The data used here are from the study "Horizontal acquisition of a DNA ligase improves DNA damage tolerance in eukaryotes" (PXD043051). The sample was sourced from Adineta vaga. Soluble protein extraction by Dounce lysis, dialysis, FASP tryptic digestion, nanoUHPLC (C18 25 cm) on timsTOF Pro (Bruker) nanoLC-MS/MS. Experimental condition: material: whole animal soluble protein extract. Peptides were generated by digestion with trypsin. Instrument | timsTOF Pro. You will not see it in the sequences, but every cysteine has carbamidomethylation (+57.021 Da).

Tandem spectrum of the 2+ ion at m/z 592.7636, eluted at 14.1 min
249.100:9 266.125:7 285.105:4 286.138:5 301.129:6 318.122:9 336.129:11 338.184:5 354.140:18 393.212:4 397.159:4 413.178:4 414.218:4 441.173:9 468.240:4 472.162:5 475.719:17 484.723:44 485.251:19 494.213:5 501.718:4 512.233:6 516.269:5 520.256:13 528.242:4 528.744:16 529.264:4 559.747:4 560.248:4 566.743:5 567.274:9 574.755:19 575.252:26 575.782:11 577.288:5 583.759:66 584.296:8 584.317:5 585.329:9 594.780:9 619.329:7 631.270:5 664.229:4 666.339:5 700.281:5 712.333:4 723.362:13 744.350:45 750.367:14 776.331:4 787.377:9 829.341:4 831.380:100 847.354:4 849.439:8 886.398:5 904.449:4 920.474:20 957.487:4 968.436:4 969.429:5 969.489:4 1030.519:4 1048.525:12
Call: ESHSCVFYR
How sure: 0.99
Elemental formula: C51H73N15O16S; Theoretical neutral mass: 1183.5080 Da; Backbone bonds with an ion: 7 of 8; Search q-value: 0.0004; Neutral mass: 1183.513 Da
What each peak is: 831.380 [y(6)] | 583.759 [precursor-H2O++] | 744.350 [y(5)] | 484.723 [y(7)++] | 485.251 [y(3)] | 354.140 [b(3)] | 475.719 [y(7)-H2O++] | 336.129 [b(3)-H2O] | 441.173 [b(4)] | 472.162 [int SHSC] | 584.317 [y(4)] | 700.281 [b(6)] | 338.184 [y(2)] | 968.436 [y(7)] | 413.178 [a(4)] | 829.341 [b(7)-H2O] | 847.354 [b(7)] | 528.242 [y(8)++]
Further peaks fit a co-eluting peptide: HQAVMVGMGQK, charge 2, m/z 593.30; its peaks: 266.125 [b(2)] | 520.256 [y(5)] | 567.274 [b(5)] | 666.339 [b(6)] | 723.362 [b(7)] | 750.367 [y(7)] | 920.474 [y(9)] | 1048.525 [y(10)]